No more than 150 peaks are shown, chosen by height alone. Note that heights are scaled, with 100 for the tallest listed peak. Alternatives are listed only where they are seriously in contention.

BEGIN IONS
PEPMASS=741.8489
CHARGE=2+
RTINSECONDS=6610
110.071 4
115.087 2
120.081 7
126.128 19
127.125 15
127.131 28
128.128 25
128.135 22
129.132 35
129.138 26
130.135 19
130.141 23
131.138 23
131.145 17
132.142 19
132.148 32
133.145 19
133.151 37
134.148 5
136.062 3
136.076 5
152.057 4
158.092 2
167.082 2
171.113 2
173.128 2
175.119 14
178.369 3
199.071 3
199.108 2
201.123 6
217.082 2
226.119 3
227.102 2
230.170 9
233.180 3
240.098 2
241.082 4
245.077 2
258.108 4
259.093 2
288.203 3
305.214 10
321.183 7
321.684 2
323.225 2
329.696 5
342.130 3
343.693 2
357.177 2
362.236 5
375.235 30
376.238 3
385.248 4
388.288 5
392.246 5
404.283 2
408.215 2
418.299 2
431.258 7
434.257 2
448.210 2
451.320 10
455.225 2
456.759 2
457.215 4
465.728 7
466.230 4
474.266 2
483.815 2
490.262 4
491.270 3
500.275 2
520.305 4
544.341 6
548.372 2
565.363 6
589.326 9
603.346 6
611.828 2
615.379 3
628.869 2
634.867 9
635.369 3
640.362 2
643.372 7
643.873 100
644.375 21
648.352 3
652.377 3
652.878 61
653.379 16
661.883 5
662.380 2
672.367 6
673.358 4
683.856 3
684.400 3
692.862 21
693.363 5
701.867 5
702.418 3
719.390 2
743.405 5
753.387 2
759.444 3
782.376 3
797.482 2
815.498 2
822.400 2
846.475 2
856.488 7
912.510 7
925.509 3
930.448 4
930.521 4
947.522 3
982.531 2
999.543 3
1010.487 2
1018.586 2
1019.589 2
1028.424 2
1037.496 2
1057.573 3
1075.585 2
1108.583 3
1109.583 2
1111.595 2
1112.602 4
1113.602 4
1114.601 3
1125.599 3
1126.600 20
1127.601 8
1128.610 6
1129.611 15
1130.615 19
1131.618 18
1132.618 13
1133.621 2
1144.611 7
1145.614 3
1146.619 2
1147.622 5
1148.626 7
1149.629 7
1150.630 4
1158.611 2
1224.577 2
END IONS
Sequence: (tmtpro)-GS(ph)LAS(ph)LDSLR (0.99)
Chemical formula: C50[13C]7H102N14[15N]2O25P2 | Calculated monoisotopic mass: 1481.6853 Da | Precursor mass error: -1.4 ppm | Backbone bonds with an ion: 6 of 9 | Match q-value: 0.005
Fragment ions:
- tag reporter, 126.13
- tag reporter, 127.13
- tag reporter, 127.13
- tag reporter, 128.13
- tag reporter, 128.14
- tag reporter, 129.13
- tag reporter, 129.14
- tag reporter, 130.14
- tag reporter, 130.14
- tag reporter, 131.14
- tag reporter, 131.15
- tag reporter, 132.14
- tag reporter, 132.15
- tag reporter, 133.15
- tag reporter, 133.15
- tag reporter, 134.15
- y1-NH3, 158.09
- y1, 175.12
- y2, 288.20
- cleaved tag, 305.21
- b1, 362.24
- y3, 375.24
- y3 isotope, 376.24
- b2-H3PO4, 431.26
- y4, 490.26
- b3-H3PO4, 544.34
- y5, 603.35
- b4-H3PO4, 615.38
- y6-H3PO4, 672.37
- parent-H3PO4 2+, 692.86
- parent-H3PO4 2+ isotope, 693.36
- b5-H3PO4, 782.38
- y8-H3PO4, 856.49
- b7-H3PO4, 1010.49

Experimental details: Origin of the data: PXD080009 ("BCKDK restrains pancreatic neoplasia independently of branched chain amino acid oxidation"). In terms of species, the sample is from Mus musculus. Sample details: material: pancreas tissue; extract: phosphopeptide enrichment (Fe-NTA). Peptides were produced with trypsin as the protease. Spectra were acquired by HCD fragmentation; the instrument was Orbitrap Fusion Lumos.